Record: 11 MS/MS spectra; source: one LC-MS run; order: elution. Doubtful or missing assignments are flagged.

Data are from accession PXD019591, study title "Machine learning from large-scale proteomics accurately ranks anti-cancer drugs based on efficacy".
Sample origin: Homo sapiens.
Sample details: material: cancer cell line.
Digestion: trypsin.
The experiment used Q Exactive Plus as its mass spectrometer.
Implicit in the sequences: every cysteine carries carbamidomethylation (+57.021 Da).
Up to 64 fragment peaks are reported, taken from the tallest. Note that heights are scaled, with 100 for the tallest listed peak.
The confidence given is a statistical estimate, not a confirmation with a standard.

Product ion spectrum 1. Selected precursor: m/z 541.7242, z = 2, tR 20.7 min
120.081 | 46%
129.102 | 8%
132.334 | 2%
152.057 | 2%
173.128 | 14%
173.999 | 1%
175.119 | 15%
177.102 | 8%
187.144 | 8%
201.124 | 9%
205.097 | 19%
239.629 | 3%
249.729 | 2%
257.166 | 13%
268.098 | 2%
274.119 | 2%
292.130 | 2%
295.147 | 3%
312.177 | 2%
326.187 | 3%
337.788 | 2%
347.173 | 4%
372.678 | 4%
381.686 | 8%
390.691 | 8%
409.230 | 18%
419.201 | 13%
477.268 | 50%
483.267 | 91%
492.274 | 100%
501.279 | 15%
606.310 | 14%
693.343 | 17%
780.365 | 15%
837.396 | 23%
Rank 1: FGSSQS[+79.9663]PHR, secure
Modifications: phosphorylation on S6
Ions assigned:
| m/z | ion |
|---|---|
| 175.119 | y(1) |
| 312.177 | y(2) |
| 409.230 | y(3) |
| 205.097 | b(2) |
| 292.130 | b(3) |
| 239.629 | y(4)-H3PO4^2 |
| 606.310 | y(5)-H3PO4 |
| 693.343 | y(6)-H3PO4 |
| 347.173 | y(6)-H3PO4^2 |
| 390.691 | y(7)-H3PO4^2 |
| 837.396 | y(8)-H3PO4 |
| 419.201 | y(8)-H3PO4^2 |
| 274.119 | b(3)-H2O |
| 177.102 | a(2) |
| 120.081 | F immonium |

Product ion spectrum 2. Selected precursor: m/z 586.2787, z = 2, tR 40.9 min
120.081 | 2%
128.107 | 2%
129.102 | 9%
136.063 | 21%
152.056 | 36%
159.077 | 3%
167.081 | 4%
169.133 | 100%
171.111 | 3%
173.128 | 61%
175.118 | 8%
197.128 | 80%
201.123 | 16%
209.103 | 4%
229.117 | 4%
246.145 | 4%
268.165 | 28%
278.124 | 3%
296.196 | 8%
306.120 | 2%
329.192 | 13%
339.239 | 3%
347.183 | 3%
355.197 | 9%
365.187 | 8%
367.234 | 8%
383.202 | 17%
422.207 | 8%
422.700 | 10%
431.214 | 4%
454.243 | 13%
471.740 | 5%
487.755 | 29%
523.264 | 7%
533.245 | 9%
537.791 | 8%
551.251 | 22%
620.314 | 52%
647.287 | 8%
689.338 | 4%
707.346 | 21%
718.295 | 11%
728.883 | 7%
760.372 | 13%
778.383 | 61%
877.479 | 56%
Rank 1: VPVASPS[+79.9663]AHNI, probable
Modifications: phosphorylation on S7
Ions assigned:
| m/z | ion |
|---|---|
| 246.145 | y(2) |
| 383.202 | y(3) |
| 454.243 | y(4) |
| 718.295 | y(6) |
| 197.128 | b(2) |
| 296.196 | b(3) |
| 367.234 | b(4) |
| 229.117 | y(2)-NH3 |
| 523.264 | y(5)-H3PO4 |
| 620.314 | y(6)-H3PO4 |
| 707.346 | y(7)-H3PO4 |
| 778.383 | y(8)-H3PO4 |
| 487.755 | y(10)-H3PO4^2 |
| 471.740 | b(10)-H3PO4^2 |
| 169.133 | a(2) |
| 339.239 | a(4) |
| 159.077 | internal AS |
| 171.111 | internal VA |
| 209.103 | internal AH |
| 268.165 | internal PVA |
| 355.197 | internal PVAS |

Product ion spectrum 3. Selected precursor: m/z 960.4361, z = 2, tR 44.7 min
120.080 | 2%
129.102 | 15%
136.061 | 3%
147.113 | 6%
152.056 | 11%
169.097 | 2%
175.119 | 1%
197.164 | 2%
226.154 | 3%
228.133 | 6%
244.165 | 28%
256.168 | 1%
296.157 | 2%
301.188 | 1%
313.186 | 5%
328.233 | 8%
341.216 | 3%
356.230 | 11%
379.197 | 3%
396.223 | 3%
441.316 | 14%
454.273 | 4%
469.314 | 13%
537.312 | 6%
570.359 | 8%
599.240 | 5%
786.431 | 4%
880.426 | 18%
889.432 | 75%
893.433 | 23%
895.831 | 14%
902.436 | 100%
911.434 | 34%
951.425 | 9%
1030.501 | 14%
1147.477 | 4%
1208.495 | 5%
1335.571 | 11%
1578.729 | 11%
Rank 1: KGGLLTSEEDSGFSTS[+79.9663]PK, probable
Modifications: phosphorylation on S16
Ions assigned:
| m/z | ion |
|---|---|
| 147.113 | y(1) |
| 244.165 | y(2) |
| 599.240 | y(5) |
| 356.230 | b(4) |
| 469.314 | b(5) |
| 570.359 | b(6) |
| 786.431 | b(8) |
| 1030.501 | b(10) |
| 129.102 | y(1)-H2O |
| 226.154 | y(2)-H2O |
| 313.186 | y(3)-H3PO4 |
| 169.097 | b(2)-NH3 |
| 1578.729 | b(16)-H3PO4 |
| 328.233 | a(4) |
| 441.316 | a(5) |
| 911.434 | parent-H3PO4^2 |
| 951.425 | parent-H2O^2 |
| 228.133 | internal GGL |
| 341.216 | internal GGLL |
| 120.080 | F immonium |

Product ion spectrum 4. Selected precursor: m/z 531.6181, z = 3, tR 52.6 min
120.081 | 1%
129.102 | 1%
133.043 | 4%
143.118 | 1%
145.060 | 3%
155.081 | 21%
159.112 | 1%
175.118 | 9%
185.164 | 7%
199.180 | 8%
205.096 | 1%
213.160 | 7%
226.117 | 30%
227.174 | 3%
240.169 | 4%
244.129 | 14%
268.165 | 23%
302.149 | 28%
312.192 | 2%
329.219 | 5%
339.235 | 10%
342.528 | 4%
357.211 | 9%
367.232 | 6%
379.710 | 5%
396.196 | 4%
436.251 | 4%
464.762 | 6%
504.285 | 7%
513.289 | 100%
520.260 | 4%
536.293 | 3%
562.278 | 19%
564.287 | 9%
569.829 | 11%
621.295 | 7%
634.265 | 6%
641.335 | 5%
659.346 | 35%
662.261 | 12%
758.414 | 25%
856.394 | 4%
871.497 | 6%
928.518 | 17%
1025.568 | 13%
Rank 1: unassigned

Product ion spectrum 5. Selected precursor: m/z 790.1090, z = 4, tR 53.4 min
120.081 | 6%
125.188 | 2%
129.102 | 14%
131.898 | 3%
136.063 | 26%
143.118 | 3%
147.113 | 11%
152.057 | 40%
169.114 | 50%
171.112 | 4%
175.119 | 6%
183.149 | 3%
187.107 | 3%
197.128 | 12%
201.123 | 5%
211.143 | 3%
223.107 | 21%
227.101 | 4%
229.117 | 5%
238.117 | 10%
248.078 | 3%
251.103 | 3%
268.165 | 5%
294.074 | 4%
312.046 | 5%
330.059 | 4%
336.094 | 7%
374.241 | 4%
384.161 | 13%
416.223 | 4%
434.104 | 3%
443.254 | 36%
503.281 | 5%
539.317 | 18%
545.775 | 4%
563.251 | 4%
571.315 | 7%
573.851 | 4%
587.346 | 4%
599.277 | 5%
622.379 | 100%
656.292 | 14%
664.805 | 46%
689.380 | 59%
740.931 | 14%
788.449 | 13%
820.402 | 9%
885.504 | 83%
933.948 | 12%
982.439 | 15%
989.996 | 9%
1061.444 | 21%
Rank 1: VKEEHLDVAS[+79.9663]PDKAS[+79.9663]S[+79.9663]PELPVSVENIK, uncertain
Ions assigned:
| m/z | ion |
|---|---|
| 147.113 | y(1) |
| 374.241 | y(3) |
| 503.281 | y(4) |
| 689.380 | y(6) |
| 788.449 | y(7) |
| 885.504 | y(8) |
| 443.254 | y(8)^2 |
| 129.102 | y(1)-H2O |
| 211.143 | b(2)-NH3 |
| 545.775 | b(10)-H3PO4^2 |
| 336.094 | internal AS[+79.9663]P |

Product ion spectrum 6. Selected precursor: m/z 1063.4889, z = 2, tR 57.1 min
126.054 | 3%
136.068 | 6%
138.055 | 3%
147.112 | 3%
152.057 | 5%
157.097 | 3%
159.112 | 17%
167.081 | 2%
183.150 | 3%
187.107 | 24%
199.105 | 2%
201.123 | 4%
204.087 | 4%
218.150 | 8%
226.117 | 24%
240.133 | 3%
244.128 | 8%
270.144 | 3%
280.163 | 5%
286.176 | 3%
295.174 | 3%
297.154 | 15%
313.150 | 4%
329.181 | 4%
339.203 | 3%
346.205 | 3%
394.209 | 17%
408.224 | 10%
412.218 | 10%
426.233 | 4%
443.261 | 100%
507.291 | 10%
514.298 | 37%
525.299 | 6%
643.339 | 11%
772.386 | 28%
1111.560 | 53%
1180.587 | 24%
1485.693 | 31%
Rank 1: SVVGSLSSMS[+79.9663]PLEEEAPQAK, probable; else SVVGSLSS[+79.9663]MSPLEEEAPQAK, outside chance
Too few site-determining ions to place the modification firmly.
Modifications: phosphorylation on S10
Ions assigned (first sequence):
| m/z | ion |
|---|---|
| 147.112 | y(1) |
| 218.150 | y(2) |
| 346.205 | y(3) |
| 443.261 | y(4) |
| 514.298 | y(5) |
| 643.339 | y(6) |
| 772.386 | y(7) |
| 1111.560 | y(10) |
| 187.107 | b(2) |
| 286.176 | b(3) |
| 201.123 | y(2)-NH3 |
| 329.181 | y(3)-NH3 |
| 426.233 | y(4)-NH3 |
| 1180.587 | y(11)-H3PO4 |
| 1485.693 | y(14)-H3PO4 |
| 412.218 | b(5)-H2O |
| 525.299 | b(6)-H2O |
| 159.112 | a(2) |
| 157.097 | internal VG |
| 226.117 | internal PQ |
| 244.128 | internal VGS |
| 297.154 | internal APQ |

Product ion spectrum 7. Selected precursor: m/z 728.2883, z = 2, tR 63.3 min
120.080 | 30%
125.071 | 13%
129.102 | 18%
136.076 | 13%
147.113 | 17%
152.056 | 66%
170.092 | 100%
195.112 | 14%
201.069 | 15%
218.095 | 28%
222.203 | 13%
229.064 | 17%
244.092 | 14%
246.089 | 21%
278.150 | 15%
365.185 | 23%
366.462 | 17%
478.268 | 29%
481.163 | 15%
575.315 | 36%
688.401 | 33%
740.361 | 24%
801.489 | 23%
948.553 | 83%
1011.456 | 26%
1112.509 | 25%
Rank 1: NMTAS[+79.9663]MFDLSMK, probable; else NMT[+79.9663]ASMFDLSMK, outside chance
Too few site-determining ions to place the modification firmly.
Modifications: phosphorylation on S5
Ions assigned (first sequence):
| m/z | ion |
|---|---|
| 147.113 | y(1) |
| 278.150 | y(2) |
| 365.185 | y(3) |
| 478.268 | y(4) |
| 740.361 | y(6) |
| 246.089 | b(2) |
| 129.102 | y(1)-H2O |
| 1011.456 | y(9)-H3PO4 |
| 1112.509 | y(10)-H3PO4 |
| 229.064 | b(2)-NH3 |
| 218.095 | a(2) |
| 120.080 | F immonium |

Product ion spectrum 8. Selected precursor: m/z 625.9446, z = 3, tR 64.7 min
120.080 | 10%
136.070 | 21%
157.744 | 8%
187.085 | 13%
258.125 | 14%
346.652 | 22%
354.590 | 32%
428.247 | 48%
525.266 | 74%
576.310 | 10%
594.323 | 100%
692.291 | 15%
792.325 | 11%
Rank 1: AWSFYDDVTVPS[+79.9663]PPSK, uncertain
Ions assigned:
| m/z | ion |
|---|---|
| 428.247 | y(4) |
| 692.291 | y(6) |
| 346.652 | y(6)^2 |
| 258.125 | b(2) |
| 594.323 | y(6)-H3PO4 |
| 120.080 | F immonium |

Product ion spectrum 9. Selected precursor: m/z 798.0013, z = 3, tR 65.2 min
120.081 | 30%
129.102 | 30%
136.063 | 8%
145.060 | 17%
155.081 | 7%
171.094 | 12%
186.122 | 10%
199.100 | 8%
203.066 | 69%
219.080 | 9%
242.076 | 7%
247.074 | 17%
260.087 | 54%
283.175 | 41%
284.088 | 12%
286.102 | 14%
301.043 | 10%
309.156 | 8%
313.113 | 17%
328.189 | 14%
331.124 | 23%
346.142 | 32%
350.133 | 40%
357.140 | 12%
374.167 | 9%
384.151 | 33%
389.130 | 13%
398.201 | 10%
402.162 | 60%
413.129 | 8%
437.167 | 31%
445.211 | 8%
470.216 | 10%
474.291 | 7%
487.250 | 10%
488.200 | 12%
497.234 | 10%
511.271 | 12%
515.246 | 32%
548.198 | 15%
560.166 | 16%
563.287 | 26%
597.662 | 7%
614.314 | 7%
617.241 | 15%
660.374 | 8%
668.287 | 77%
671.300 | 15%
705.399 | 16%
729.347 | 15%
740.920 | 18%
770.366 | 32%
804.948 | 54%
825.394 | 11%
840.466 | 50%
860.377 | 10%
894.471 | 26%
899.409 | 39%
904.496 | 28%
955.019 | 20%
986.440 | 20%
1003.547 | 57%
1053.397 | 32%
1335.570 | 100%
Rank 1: SGDAAIVDMVPGKPMCVESFS[+79.9663]D, secure
Modifications: phosphorylation on S21
Ions assigned:
| m/z | ion |
|---|---|
| 301.043 | y(2) |
| 145.060 | b(2) |
| 260.087 | b(3) |
| 331.124 | b(4) |
| 402.162 | b(5) |
| 515.246 | b(6) |
| 614.314 | b(7) |
| 729.347 | b(8) |
| 860.377 | b(9) |
| 203.066 | y(2)-H3PO4 |
| 350.133 | y(3)-H3PO4 |
| 437.167 | y(4)-H3PO4 |
| 1053.397 | y(9)-H3PO4 |
| 1335.570 | y(12)-H3PO4 |
| 668.287 | y(12)-H3PO4^2 |
| 242.076 | b(3)-H2O |
| 313.113 | b(4)-H2O |
| 384.151 | b(5)-H2O |
| 497.234 | b(6)-H2O |
| 374.167 | a(5) |
| 487.250 | a(6) |
| 155.081 | internal PG |
| 186.122 | internal GK |
| 219.080 | internal DM-CO |
| 247.074 | internal DM |
| 283.175 | internal PGK |
| 346.142 | internal VDM |
| 389.130 | internal PMC |
| 445.211 | internal VDMV |
| 488.200 | internal PMCV |
| 511.271 | internal PGKPM |
| 617.241 | internal PMCVE |
| 671.300 | internal PGKPMC |
| 120.081 | F immonium |

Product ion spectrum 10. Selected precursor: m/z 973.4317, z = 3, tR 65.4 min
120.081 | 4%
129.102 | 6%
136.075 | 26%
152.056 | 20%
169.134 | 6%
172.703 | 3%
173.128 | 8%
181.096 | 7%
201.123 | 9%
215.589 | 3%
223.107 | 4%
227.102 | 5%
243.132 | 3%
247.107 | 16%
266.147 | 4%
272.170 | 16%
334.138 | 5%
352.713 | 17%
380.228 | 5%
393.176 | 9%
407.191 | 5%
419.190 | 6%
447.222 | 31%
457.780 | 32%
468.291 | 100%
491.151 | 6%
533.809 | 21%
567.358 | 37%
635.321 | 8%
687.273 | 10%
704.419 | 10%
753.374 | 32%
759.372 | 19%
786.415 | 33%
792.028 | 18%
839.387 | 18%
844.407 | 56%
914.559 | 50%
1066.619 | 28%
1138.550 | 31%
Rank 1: ISYT[+79.9663]PPES[+79.9663]PVPSYASST[+79.9663]PLHVPVPR, outside chance; else ISYT[+79.9663]PPES[+79.9663]PVPSYAS[+79.9663]STPLHVPVPR, outside chance; else ISYT[+79.9663]PPES[+79.9663]PVPSYASS[+79.9663]TPLHVPVPR, outside chance
Too few site-determining ions to place the modification firmly.
Ions assigned (first sequence):
| m/z | ion |
|---|---|
| 272.170 | y(2) |
| 468.291 | y(4) |
| 567.358 | y(5) |
| 704.419 | y(6) |
| 352.713 | y(6)^2 |
| 914.559 | y(8) |
| 457.780 | y(8)^2 |
| 635.321 | y(11)^2 |
| 844.407 | y(15)^2 |
| 201.123 | b(2) |
| 1138.550 | y(21)-H3PO4^2 |
| 447.222 | b(4)-H3PO4 |
| 173.128 | a(2) |
| 227.102 | internal PE |
| 419.190 | internal PSYA |
| 491.151 | internal PPES[+79.9663] |
| 687.273 | internal PPES[+79.9663]PV |
| 136.075 | Y immonium |

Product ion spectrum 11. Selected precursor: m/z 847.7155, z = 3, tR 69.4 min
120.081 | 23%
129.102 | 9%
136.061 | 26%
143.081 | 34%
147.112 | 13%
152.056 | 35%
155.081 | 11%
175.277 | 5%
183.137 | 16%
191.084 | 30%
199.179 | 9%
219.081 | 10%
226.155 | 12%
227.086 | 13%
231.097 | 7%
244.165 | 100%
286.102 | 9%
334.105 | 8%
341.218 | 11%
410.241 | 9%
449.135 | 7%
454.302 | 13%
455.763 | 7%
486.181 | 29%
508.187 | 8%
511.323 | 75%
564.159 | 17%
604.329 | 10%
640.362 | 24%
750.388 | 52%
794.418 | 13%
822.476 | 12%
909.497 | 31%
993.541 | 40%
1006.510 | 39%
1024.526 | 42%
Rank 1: SMDDDSGLTEAALLDSS[+79.9663]LEGPLPK, favoured; else SMDDDSGLTEAALLDS[+79.9663]SLEGPLPK, outside chance
Too few site-determining ions to place the modification firmly.
Ions assigned (first sequence):
| m/z | ion |
|---|---|
| 147.112 | y(1) |
| 244.165 | y(2) |
| 454.302 | y(4) |
| 511.323 | y(5) |
| 640.362 | y(6) |
| 219.081 | b(2) |
| 334.105 | b(3) |
| 449.135 | b(4) |
| 564.159 | b(5) |
| 129.102 | y(1)-H2O |
| 226.155 | y(2)-H2O |
| 822.476 | y(8)-H3PO4 |
| 909.497 | y(9)-H3PO4 |
| 1024.526 | y(10)-H3PO4 |
| 191.084 | a(2) |
| 143.081 | internal AA |
| 155.081 | internal GP |
| 231.097 | internal TE |